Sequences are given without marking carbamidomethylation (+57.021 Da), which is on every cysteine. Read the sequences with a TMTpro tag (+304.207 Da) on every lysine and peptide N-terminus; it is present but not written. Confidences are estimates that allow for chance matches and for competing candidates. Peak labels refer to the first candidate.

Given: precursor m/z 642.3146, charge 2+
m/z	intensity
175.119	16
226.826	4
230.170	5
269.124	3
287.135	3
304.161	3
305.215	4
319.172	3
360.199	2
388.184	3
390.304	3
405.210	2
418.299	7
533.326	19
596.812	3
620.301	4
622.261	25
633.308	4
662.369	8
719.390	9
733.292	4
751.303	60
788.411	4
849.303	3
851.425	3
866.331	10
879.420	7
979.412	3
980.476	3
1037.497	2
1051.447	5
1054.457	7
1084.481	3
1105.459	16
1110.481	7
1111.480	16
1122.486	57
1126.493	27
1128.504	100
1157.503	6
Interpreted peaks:
mz,ion
175.119,y1 +R
304.161,y2 +E
405.210,y3 +T
622.261,y5 +GC
751.303,y6 +E
866.331,y7 +D
418.299,b1 +L
533.326,b2 +D
662.369,b3 +E
719.390,b4 +G
879.420,b5 +C
980.476,b6 +T
287.135,y2-NH3
388.184,y3-NH3
733.292,y6-H2O
849.303,y7-NH3
390.304,a1
851.425,a5
633.308,prec-H2O 2+
305.215,tag ion
Best hit: LDEGCTER (secure)
Modifications: only the fixed ones; Elemental formula: C45[13C]7H87N13[15N]2O20S; Calculated monoisotopic mass: 1282.6148 Da; Precursor error: -0.1 ppm; Residues the ladder does not order: none

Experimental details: Digestion of the proteins employed trypsin. Tandem mass spectra were obtained on Orbitrap Fusion Lumos.